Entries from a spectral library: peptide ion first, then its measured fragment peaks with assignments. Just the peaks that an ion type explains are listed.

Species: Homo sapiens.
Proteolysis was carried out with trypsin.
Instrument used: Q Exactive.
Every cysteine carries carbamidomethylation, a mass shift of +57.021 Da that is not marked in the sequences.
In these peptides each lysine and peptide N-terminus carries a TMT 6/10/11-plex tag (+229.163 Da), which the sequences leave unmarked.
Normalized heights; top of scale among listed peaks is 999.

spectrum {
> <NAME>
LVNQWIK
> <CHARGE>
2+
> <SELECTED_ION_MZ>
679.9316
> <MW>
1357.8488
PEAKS
101.0711   19 (Q immonium)
159.0919   63 (W immonium)
230.1701   999 (intact tag)
243.1087   63 (internal NQ)
315.2591   301 (a1)
342.1769   32 (internal VNQ)
343.2543   491 (b1)
376.2759   375 (y1)
414.3273   63 (a2)
429.1883   38 (internal NQW)
442.3220   185 (b2)
489.3594   222 (y2)
528.3725   16 (a3)
556.3657   168 (b3)
656.4303   96 (a4)
675.4393   156 (y3)
684.4247   236 (b4)
785.4908   18 (y4-18)
803.5021   49 (y4)
842.5098   97 (a5)
853.4774   18 (b5-17)
870.5025   131 (b5)
917.5382   134 (y5)
983.5876   72 (b6)
1016.6086   90 (y6)
}
Assignment confidence: very high